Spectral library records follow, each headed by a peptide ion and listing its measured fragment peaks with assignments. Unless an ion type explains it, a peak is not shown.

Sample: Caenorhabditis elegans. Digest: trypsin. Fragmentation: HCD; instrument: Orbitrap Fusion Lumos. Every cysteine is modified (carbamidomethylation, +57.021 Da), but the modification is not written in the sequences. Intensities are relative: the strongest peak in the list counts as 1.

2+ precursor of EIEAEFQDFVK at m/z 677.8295
  120.0812:0.074 [imm(F)]
  129.1028:0.108 [y1-H2O]
  147.1134:0.132 [y1]
  201.0878:0.176 [internal EA]
  215.1400:1.000 [a2]
  225.1239:0.318 [b2-H2O]
  243.1346:0.179 [b2]
  276.1354:0.058 [internal FQ]
  312.1203:0.058 [internal EAE-H2O]
  330.1313:0.096 [internal EAE]
  354.1685:0.305 [b3-H2O]
  372.1790:0.063 [b3]
  391.1629:0.097 [internal FQD]
  393.2527:0.145 [y3]
  425.2056:0.124 [b4-H2O]
  508.2818:0.227 [y4]
  619.3172:0.114 [y5-NH3]
  636.3381:0.190 [y5]
  783.4084:0.671 [y6]
  894.4421:0.111 [y7-H2O]
  912.4496:0.493 [y7]
  983.4868:0.605 [y8]
  1094.5143:0.165 [y9-H2O]
  1112.5310:0.565 [y9]
Probability correct: 99%

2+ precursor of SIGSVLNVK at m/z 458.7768
  129.1030:0.061 [y1-H2O]
  147.1135:0.086 [y1]
  159.1135:0.075 [internal SV-CO]
  173.1293:1.000 [a2]
  187.1084:0.033 [internal SV]
  201.1243:0.133 [b2]
  226.1197:0.071 [internal GSV-H2O]
  228.1353:0.067 [internal LN]
  244.1314:0.045 [internal GSV]
  246.1835:0.075 [y2]
  343.1992:0.038 [y3-NH3]
  357.2158:0.037 [internal IGSV]
  360.2276:0.079 [y3]
  473.3116:0.094 [y4]
  572.3804:0.043 [y5]
  659.4078:0.055 [y6]
  698.4235:0.034 [y7-H2O]
  699.4152:0.042 [y7-NH3]
  716.4351:0.652 [y7]
Probability correct: 99%

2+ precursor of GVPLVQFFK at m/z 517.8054
  120.0807:0.070 [imm(F)]
  129.1020:0.255 [a2]
  130.0863:0.032 [y1-NH3]
  147.1128:0.078 [y1]
  157.0971:0.067 [b2]
  183.1492:0.381 [internal PL-CO]
  211.1442:0.259 [internal PL]
  228.1345:0.045 [internal VQ]
  254.1522:0.020 [b3]
  276.1361:0.019 [internal QF]
  294.1823:0.081 [y2]
  310.2138:0.055 [internal VPL]
  341.2208:0.026 [internal LVQ]
  375.2047:0.037 [internal VQF]
  423.2072:0.028 [internal QFF]
  438.2733:0.084 [internal PLVQ]
  439.7623:1.000 [y7++]
  441.2515:0.156 [y3]
  551.3018:0.047 [y4-H2O]
  552.2863:0.060 [y4-NH3]
  569.3104:0.173 [y4]
  585.3417:0.099 [internal PLVQF]
  668.3797:0.823 [y5]
  781.4648:0.513 [y6]
  878.5177:0.440 [y7]
Probability correct: 99%